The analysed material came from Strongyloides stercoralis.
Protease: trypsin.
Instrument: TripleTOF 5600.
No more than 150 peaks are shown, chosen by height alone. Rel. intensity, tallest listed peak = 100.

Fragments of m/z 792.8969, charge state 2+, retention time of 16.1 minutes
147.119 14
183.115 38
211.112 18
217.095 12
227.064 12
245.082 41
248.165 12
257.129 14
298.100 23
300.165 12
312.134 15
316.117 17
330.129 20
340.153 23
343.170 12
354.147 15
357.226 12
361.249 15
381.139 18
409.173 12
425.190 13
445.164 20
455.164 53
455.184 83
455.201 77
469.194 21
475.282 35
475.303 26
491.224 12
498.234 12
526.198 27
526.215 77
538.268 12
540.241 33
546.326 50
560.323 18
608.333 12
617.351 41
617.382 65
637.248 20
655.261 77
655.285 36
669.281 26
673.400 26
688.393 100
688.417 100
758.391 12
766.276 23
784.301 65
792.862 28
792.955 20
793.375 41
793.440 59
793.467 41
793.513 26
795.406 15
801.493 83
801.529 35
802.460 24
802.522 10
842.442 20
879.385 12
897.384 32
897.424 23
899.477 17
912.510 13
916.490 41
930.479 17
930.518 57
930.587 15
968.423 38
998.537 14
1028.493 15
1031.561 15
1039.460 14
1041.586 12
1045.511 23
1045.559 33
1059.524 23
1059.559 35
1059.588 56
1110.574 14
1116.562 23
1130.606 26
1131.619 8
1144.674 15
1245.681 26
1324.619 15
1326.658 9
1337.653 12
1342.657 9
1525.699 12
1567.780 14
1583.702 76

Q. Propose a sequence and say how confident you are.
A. (pyro)-QVEDAEELAAANLTK
Reliability: 0.99

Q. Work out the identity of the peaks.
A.
ion	m/z
y(7)	688.393
y(8)	801.493
b(4)	455.184
b(5)	526.215
b(6)	655.261
b(7)	784.301
y(9)	930.518
y(5)	546.326
y(6)	617.351
a(2)	183.115
b(9)	968.423
y(4)	475.282
y(10)	1059.559
b(8)	897.384
y(11)	1130.606
b(3)	340.153
b(7)-H2O	766.276
AEE internal	330.129
b(6)-H2O	637.248
b(2)	211.112
EDA internal	316.117
y(3)	361.249
b(10)	1039.460
y(9)-H2O	912.510
b(8)-H2O	879.385
y(2)	248.165
y(11) isotope	1131.619

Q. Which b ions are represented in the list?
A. b2, b3, b4, b5, b6, b7, b8, b9 and b10.